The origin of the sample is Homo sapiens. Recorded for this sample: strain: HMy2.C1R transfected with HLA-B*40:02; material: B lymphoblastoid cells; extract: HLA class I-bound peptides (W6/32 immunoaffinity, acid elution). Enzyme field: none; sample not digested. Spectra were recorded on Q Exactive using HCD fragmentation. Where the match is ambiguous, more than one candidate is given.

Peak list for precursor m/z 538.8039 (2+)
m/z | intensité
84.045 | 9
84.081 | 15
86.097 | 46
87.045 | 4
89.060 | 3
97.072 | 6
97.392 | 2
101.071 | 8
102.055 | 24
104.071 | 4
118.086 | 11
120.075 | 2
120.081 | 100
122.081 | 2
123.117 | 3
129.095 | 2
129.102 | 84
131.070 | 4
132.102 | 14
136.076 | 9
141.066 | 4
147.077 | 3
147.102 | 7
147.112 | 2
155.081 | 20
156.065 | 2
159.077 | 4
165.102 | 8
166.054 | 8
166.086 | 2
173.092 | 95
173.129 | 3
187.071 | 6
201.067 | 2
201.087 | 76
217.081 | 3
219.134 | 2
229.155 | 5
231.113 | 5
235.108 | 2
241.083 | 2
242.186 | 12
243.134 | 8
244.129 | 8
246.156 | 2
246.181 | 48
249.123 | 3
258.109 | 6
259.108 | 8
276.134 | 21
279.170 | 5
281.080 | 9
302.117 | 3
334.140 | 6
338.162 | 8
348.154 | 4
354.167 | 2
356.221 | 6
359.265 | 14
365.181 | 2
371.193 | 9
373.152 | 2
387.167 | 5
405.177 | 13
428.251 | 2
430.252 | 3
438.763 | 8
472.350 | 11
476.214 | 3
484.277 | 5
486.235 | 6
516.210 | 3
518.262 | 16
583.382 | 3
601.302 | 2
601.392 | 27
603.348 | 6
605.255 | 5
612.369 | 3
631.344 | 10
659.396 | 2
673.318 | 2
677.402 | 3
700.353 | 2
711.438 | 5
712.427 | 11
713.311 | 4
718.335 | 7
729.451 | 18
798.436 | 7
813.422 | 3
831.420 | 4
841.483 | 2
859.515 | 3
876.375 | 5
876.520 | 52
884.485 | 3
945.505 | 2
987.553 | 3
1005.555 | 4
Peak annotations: 118.086 -> y1, 246.181 -> y2, 359.265 -> y3, 472.350 -> y4, 601.392 -> y5, 729.451 -> y6, 876.520 -> y7, 438.763 -> y7^2+, 1005.555 -> y8, 201.087 -> b2, 348.154 -> b3, 476.214 -> b4, 605.255 -> b5, 718.335 -> b6, 831.420 -> b7, 229.155 -> y2-17, 583.382 -> y5-18, 711.438 -> y6-18, 712.427 -> y6-17, 356.221 -> y6-18^2+, 430.252 -> y7-17^2+, 987.553 -> y8-18, 173.092 -> a2, 242.186 -> int LK, 243.134 -> int EL, 258.109 -> int QE, 276.134 -> int FQ, 371.193 -> int QEL, 387.167 -> int EFQ-18, 405.177 -> int EFQ, 484.277 -> int QELL, 518.262 -> int FQEL, 84.045 -> Imm-E-18, 84.081 -> Imm-K-17, 86.097 -> Imm-L/I, 101.071 -> Imm-Q, 102.055 -> Imm-E, 120.081 -> Imm-F
Leading candidate: AEFQELLKV
Estimated confidence: 0.99
Modified residues: none
Monoisotopic mass: 1075.5914 Da
Error: +1.8 ppm
Backbone bonds with an ion: 8 of 8
Organism: Homo sapiens
Neutral mass: 1075.593 Da
Order taken from the database: none